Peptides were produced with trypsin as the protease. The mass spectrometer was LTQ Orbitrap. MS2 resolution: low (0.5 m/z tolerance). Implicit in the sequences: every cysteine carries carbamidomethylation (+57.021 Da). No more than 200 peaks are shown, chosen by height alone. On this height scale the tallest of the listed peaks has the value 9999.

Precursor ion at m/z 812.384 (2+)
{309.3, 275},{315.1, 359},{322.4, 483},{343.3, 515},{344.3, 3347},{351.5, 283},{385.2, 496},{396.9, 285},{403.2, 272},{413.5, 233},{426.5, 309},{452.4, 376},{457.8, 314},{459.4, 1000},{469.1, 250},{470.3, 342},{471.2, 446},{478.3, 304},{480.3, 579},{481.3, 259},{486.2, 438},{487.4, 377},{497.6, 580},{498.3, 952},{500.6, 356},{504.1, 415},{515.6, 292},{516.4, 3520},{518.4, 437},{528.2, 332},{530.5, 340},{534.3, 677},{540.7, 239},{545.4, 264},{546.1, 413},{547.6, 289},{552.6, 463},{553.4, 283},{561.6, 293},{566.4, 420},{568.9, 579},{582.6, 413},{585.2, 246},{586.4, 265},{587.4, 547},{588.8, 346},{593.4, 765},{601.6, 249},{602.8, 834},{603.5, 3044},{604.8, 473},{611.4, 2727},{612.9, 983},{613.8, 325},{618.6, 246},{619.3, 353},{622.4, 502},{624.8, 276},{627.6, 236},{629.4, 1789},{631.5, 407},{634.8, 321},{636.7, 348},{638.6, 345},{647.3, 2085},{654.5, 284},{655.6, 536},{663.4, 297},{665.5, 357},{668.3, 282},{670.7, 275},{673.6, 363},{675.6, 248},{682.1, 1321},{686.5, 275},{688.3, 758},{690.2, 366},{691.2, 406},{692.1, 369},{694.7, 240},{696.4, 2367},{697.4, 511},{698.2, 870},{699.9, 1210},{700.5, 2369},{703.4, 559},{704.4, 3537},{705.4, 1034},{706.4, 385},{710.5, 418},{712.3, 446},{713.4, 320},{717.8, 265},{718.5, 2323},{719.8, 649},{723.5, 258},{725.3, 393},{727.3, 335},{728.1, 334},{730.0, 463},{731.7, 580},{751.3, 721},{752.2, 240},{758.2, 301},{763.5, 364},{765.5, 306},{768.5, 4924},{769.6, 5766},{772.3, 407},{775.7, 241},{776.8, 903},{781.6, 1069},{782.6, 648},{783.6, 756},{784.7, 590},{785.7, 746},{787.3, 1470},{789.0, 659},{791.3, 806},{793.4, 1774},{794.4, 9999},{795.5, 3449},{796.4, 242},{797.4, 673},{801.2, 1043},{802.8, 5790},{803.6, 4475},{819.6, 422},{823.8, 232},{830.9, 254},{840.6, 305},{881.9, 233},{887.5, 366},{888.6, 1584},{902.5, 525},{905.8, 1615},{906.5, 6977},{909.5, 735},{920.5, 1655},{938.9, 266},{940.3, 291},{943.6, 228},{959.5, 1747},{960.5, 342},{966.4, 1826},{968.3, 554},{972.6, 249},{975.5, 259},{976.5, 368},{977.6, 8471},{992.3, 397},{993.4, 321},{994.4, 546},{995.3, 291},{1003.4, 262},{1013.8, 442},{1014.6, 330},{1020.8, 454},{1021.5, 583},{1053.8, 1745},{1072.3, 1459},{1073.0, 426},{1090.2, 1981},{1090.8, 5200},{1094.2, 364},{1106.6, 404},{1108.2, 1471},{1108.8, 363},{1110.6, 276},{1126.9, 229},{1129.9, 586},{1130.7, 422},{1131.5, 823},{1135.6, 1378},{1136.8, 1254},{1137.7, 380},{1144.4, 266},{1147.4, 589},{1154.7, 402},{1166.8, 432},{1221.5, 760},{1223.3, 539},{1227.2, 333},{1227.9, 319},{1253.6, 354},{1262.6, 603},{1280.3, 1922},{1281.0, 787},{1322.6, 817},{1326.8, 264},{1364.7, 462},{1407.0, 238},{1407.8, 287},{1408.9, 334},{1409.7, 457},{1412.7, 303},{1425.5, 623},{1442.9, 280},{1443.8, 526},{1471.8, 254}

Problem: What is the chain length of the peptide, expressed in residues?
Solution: Number of residues: 15.

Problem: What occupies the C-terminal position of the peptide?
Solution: Arginine (R).

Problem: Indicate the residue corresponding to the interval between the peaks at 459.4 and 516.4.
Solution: A difference of 57.0 is observed; it matches glycine (G), residue mass 57.0.

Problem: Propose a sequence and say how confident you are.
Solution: TLSTMIASDTSGDYR[Label:13C(6)]
Certainty: 99%

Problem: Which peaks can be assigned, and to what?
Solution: 344.3 -> y2, 459.4 -> y3, 498.3 -> y4-H2O, 516.4 -> y4, 603.5 -> y5, 611.4 -> y11^2, 629.4 -> b6-H2O, 647.3 -> b6, 700.5 -> b7-H2O, 704.4 -> y6, 705.4 -> y6 M+1, 718.5 -> b7, 803.6 -> precursor-H2O^2, 902.5 -> b9-H2O, 906.5 -> y8, 920.5 -> b9, 959.5 -> y9-H2O, 977.6 -> y9, 1021.5 -> b10, 1090.8 -> y10, 1262.6 -> b13-H2O, 1322.6 -> y12, 1409.7 -> y13, 1443.8 -> b14

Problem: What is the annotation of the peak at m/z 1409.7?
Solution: It is y13 at m/z 1409.7: the last 13 residues (STMIASDTSGDYR), charge 1+.